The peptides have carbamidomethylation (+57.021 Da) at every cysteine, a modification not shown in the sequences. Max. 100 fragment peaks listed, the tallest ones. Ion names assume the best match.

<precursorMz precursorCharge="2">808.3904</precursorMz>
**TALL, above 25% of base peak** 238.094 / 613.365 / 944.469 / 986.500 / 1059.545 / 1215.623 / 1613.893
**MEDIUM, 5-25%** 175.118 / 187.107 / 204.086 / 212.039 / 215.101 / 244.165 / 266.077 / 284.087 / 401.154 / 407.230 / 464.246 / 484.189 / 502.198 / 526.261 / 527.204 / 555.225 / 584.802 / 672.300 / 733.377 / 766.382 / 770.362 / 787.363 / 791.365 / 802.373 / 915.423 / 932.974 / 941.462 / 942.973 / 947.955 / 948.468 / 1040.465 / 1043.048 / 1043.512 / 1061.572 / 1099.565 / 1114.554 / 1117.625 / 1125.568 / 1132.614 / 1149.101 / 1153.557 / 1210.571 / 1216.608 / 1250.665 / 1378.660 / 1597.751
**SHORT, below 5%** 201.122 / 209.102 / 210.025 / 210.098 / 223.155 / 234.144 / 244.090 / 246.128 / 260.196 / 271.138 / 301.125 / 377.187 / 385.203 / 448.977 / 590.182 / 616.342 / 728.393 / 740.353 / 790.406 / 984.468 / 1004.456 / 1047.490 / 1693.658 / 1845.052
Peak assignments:
m/z 175.118: y1
m/z 613.365: y5
m/z 728.393: y6
m/z 944.469: y8
m/z 1043.512: y9
m/z 1114.554: y10
m/z 1215.623: y11
m/z 1378.660: y12
m/z 238.094: b2
m/z 401.154: b3
m/z 502.198: b4
m/z 672.300: b6
m/z 484.189: b4-H2O
m/z 555.225: b5-H2O
m/z 210.098: a2
Potential peptides:
1) (+43.01)-GHYTAVTDDPEVIR 0.85
2) none of these 0.15
Calculated monoisotopic mass: 1614.7638 Da | Mass error: +1.5 ppm | Matched intensity: 32% | Cleavages seen: 8 of 13 | Order not fixed by the main ion series: G1-H2, T7-D8, P10-I13

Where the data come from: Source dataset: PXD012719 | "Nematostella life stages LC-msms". Derived from Nematostella vectensis. Enzyme: trypsin. Acquisition was done on Q Exactive. Where isotope peaks gave a fragment's charge, it was converted to its singly charged m/z.